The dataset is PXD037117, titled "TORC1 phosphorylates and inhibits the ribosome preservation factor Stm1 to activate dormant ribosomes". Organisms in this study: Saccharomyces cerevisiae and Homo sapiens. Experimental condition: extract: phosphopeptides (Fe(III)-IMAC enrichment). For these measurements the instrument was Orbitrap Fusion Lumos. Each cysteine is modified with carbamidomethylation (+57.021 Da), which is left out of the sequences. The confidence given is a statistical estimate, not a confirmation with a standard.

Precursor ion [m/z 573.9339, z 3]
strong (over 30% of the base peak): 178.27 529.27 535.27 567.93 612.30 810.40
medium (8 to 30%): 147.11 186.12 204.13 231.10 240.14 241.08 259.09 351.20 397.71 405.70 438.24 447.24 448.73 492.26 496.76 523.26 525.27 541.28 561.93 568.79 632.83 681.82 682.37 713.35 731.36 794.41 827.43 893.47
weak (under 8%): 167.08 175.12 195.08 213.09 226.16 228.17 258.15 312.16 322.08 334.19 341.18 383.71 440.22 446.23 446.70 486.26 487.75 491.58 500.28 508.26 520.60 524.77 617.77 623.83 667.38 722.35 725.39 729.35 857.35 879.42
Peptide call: EEVKKES[+79.9663]PTSSSFGK (prob. 99%)
Modified residues: phosphorylation on S7; Chemical formula: C70H115N18O30P; Explained intensity: 54%; Bond coverage: 11 of 14; Observed mass: 1718.780 Da; Stretches of unproven order: K5-S7
Peak assignments: 147.11 -> y1, 186.12 -> y2-H2O, 204.13 -> y2, 228.17 -> internal VK, 231.10 -> a2, 240.14 -> internal KE-H2O, 241.08 -> b2-H2O, 258.15 -> internal KE, 259.09 -> b2, 351.20 -> y3, 405.70 -> y8²⁺, 438.24 -> y4, 440.22 -> y9-H3PO4²⁺, 446.70 -> b7-H2O²⁺, 486.26 -> b4, 525.27 -> y5, 541.28 -> precursor-H3PO4³⁺, 567.93 -> precursor-H2O³⁺, 568.79 -> y11-H3PO4²⁺, 612.30 -> y6, 617.77 -> y11²⁺, 632.83 -> y12-H3PO4²⁺, 681.82 -> y12²⁺, 682.37 -> y13-H3PO4²⁺, 713.35 -> y7, 722.35 -> y13-H2O²⁺, 725.39 -> b6-H2O, 731.36 -> y13²⁺, 810.40 -> y8, 879.42 -> y9-H3PO4